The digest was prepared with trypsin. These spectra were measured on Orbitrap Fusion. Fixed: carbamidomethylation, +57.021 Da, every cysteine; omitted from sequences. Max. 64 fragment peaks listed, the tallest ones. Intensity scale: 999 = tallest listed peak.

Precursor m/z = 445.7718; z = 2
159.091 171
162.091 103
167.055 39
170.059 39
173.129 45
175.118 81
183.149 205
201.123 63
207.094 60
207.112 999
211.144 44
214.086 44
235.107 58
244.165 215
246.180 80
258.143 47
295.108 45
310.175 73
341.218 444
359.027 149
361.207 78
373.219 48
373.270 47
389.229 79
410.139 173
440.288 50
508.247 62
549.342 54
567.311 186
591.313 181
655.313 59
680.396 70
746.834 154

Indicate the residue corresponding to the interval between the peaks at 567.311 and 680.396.
Peak-to-peak difference 113.085; matches leucine or isoleucine (L/I), residue mass 113.084.

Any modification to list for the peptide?
None to report.

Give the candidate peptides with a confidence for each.
IPLPEPPK - secure

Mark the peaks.
| m/z | ion |
|---|---|
| 341.218 | y3 |
| 244.165 | y2 |
| 183.149 | a2 |
| 567.311 | y5 |
| 389.229 | y7^2 |
| 680.396 | y6 |
| 211.144 | b2 |

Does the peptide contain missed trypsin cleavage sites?
No site was missed.